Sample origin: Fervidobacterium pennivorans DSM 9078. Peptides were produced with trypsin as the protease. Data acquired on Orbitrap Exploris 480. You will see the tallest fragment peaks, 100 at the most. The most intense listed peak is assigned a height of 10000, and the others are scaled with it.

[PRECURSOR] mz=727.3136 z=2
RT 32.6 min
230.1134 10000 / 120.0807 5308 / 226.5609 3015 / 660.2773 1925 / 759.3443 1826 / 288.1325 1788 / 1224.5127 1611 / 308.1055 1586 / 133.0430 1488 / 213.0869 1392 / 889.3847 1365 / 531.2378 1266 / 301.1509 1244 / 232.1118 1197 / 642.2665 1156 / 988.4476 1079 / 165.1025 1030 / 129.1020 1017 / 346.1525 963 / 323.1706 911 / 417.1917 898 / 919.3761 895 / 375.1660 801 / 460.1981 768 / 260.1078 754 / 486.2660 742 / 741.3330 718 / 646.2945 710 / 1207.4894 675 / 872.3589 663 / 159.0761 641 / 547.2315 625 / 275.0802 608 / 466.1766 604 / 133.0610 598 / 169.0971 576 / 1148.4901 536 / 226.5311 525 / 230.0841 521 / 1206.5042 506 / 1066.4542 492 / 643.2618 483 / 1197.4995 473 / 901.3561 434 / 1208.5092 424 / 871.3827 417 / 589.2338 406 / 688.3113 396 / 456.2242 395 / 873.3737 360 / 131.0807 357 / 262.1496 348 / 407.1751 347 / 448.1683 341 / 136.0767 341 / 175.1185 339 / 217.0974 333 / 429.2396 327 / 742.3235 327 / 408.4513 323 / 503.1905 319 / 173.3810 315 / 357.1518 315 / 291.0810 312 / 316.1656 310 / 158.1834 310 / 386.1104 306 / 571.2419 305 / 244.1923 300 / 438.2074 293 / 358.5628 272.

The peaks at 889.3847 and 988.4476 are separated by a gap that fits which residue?
A difference of 99.0629 is observed; it matches valine (V), residue mass 99.0684.

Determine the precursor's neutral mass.
By the relation M = (m/z − 1.00728) × 2, M is 1452.613 Da.

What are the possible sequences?
1. GTFC(cam)VENC(cam)GKAPN (confidence 99%)

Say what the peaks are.
imm(F): 120.0807
a2: 131.0807
imm(C(cam)): 133.0430
y1: 133.0610
b2: 159.0761
int AP: 169.0971
y2-NH3: 213.0869
y2: 230.1134
int C(cam)V-CO: 232.1118
int C(cam)V: 260.1078
int NC(cam): 275.0802
b3-H2O: 288.1325
y3: 301.1509
int FC(cam): 308.1055
int C(cam)GK: 346.1525
int FC(cam)V: 407.1751
int C(cam)GKA: 417.1917
y4: 429.2396
b4-H2O: 448.1683
int NC(cam)GK: 460.1981
b4: 466.1766
y5: 486.2660
int C(cam)VEN: 503.1905
b5-H2O: 547.2315
y6: 646.2945
y8-H2O: 871.3827
y8-NH3: 872.3589
y8: 889.3847
y9: 988.4476
y10: 1148.4901
b11-H2O: 1206.5042
b11-NH3: 1207.4894
b11: 1224.5127

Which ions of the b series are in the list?
b2, b4 and b11.

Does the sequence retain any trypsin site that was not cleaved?
Cleavage did not occur after K10; the total is 1.